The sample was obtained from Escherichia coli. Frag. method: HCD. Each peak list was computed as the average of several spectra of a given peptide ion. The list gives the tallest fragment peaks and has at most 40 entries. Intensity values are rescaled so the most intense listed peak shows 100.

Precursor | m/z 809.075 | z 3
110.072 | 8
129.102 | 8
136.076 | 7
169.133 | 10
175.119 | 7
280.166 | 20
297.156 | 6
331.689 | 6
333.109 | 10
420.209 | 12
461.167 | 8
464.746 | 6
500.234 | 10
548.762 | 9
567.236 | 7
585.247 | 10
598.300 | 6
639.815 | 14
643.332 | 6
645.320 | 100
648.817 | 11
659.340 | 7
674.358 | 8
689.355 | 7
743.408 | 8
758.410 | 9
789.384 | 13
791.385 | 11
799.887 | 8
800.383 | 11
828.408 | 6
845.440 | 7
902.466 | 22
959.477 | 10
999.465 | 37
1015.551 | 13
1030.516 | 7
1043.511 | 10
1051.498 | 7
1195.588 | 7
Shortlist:
- SQTVHFQGNPVTVANSIPQAGSK(cm)	99%
Theoretical neutral mass: 2424.2034 Da | Source protein: Thiol peroxidase (tpx, P0A862) | Location: 2-24 | Organism: Escherichia coli
Labelled peaks: y4 420.209, y6 645.320, y7 758.410, y8 845.440, y9 959.477, y10 1030.516, b7 828.408, b9 999.465, b9 2+ 500.234, b10 2+ 548.762, b11 1195.588, b11 2+ 598.300, b12 2+ 648.817, b12-H2O 2+ 639.815, b13-H2O 2+ 689.355, int(PQA) 297.156, H immonium 110.072